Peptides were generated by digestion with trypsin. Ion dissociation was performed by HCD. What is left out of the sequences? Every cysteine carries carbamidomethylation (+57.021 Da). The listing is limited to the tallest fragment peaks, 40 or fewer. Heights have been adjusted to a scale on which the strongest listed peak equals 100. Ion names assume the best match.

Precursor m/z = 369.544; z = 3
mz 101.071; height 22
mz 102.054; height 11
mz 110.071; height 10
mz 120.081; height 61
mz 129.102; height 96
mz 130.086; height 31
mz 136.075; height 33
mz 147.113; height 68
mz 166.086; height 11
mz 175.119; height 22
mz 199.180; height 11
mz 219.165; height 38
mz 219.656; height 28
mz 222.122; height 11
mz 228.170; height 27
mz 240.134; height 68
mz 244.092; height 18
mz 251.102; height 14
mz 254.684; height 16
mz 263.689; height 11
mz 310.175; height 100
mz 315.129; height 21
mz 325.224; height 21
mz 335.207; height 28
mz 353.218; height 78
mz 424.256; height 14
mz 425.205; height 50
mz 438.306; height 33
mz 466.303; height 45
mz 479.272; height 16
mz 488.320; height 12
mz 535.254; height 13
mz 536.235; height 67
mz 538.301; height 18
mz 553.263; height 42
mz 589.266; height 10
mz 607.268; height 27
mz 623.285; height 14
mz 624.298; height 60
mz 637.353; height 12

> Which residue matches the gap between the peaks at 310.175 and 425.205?
The spacing of 115.030 matches aspartate (D), whose residue mass is 115.027.

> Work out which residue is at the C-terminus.
Lysine, K.

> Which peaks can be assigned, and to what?
y1 147.113
y2 310.175
y3 425.205
y4 553.263
y5 624.298
y1-H2O 129.102
y1-NH3 130.086
y4-H2O 535.254
y4-NH3 536.235
y5-NH3 607.268
b2-NH3 240.134
b2-H2O++ 120.081
b3-NH3 353.218
b4-NH3 466.303
a1 101.071
int QD 244.092
int AQD 315.129
Y immonium 136.075

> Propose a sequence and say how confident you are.
QKLIAQDYK
Assignment confidence: confident

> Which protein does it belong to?
Golgi apparatus protein 1 (GLG1, Q92896), residues 359 to 367.

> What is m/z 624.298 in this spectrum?
m/z 624.298 is due to y5, that is, the last 5 residues (AQDYK), charge 1+.

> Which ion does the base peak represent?
Ion: y2. m/z: 310.175. Corresponds to the last 2 residues (YK), charge 1+.